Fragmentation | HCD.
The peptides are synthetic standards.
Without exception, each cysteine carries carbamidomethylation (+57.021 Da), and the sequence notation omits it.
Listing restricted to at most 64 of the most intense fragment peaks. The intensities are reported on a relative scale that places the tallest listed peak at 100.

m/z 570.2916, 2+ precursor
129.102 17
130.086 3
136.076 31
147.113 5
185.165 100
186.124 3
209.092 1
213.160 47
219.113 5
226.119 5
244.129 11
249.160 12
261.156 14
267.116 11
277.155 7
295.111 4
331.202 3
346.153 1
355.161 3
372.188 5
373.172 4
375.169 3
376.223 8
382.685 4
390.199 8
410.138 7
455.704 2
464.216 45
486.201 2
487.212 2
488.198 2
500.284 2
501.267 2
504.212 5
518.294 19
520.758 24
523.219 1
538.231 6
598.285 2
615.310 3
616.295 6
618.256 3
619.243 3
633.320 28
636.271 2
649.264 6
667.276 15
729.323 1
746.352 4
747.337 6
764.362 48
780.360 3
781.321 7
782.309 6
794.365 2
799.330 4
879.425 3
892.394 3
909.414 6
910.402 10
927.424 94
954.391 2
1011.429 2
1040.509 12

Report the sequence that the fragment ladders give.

The neutral mass of the precursor (m/z 570.2916, 2+) is 1138.569 Da.

Stepping through the y ions from the C-terminus, beginning from water plus a proton (19.018):
y1 147.113: +128.095 = K
y2 261.156: +114.043 = N
y3 390.199: +129.043 = E
y4 518.294: +128.095 = K
y5 633.320: +115.026 = D
y6 764.362: +131.042 = M
y7 927.424: +163.062 = Y
y8 1040.509: +113.085 = L/I
Gap from the last y ion to MH+: 99.07 = V

Start at 1.007 (a proton) and follow the b series from the N-terminus:
b2 213.160: +212.153 = a mass that would fit L/I + V
b3 376.223: +163.063 = Y
b? 879.425: +503.202 = an open gap
The last b ion falls 242.14 short of MH+ minus water, which corresponds to a mass that would fit E + L/I, or K + N

The matched peptide reads VLYMDKENK and has a calculated mass of 1138.569 Da. The steps do not tell L from I, so the letters chosen there are not shown by the ladders.

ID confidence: confident, 99%
Fragment matches:
y1-H2O	129.102
y1-NH3	130.086
Imm-Y	136.076
y1	147.113
a2	185.165
b2	213.160
y2-NH3	244.129
LY-CO internal	249.160
y2	261.156
YM-CO internal	267.116
LY internal	277.155
YM internal	295.111
y3-H2O	372.188
y3-NH3	373.172
MDK internal	375.169
b3	376.223
y6++	382.685
y3	390.199
YMD internal	410.138
y7-NH3++	455.704
y7++	464.216
DKEN internal	487.212
y4-H2O	500.284
y4-NH3	501.267
MDKE internal	504.212
y4	518.294
y8++	520.758
LYMD internal	523.219
YMDK internal	538.231
y5-H2O	615.310
y5-NH3	616.295
y5	633.320
y6-H2O	746.352
y6-NH3	747.337
y6	764.362
b7	879.425
y7-H2O	909.414
y7-NH3	910.402
y7	927.424
y8	1040.509